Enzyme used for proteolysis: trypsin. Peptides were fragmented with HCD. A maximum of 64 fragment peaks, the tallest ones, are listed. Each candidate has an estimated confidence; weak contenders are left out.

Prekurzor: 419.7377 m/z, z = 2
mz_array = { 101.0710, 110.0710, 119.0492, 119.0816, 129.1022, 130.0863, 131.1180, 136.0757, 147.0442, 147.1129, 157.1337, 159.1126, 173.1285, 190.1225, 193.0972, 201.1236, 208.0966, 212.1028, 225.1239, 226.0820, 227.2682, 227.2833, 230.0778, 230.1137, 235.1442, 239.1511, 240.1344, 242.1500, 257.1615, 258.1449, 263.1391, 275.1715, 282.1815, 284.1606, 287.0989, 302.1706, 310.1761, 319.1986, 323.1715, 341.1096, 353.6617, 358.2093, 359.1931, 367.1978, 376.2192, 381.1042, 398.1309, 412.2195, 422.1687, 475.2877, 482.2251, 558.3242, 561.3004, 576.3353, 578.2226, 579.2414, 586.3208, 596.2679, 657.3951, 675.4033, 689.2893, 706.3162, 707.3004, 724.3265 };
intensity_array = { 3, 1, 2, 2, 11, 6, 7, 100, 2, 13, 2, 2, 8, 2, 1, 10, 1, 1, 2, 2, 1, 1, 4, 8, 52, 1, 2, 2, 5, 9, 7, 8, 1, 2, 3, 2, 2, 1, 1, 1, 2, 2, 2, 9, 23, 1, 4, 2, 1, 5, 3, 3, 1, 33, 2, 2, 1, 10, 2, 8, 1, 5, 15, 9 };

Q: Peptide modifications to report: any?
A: No, none to report.

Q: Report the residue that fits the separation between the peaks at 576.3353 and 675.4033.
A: Subtraction gives 99.0680, which matches the residue mass of valine (V) (99.0684).

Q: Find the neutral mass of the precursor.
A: 837.461 Da [(m/z − 1.00728) × 2].

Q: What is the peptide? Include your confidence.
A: YVTVTQK
Probability correct: 0.99

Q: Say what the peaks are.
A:
imm(Q) 101.0710
y_1-H2O 129.1022
y_1-NH3 130.0863
imm(Y) 136.0757
y_1 147.1129
int VT-CO 173.1285
int VT 201.1236
int TQ-H2O 212.1028
int TQ 230.1137
a_2 235.1442
y_2-H2O 257.1615
y_2-NH3 258.1449
b_2 263.1391
y_2 275.1715
int TVT-H2O 284.1606
int TVT 302.1706
y_3-H2O 358.2093
y_3-NH3 359.1931
y_3 376.2192
y_4 475.2877
y_5-H2O 558.3242
y_5 576.3353
y_6-H2O 657.3951
y_6 675.4033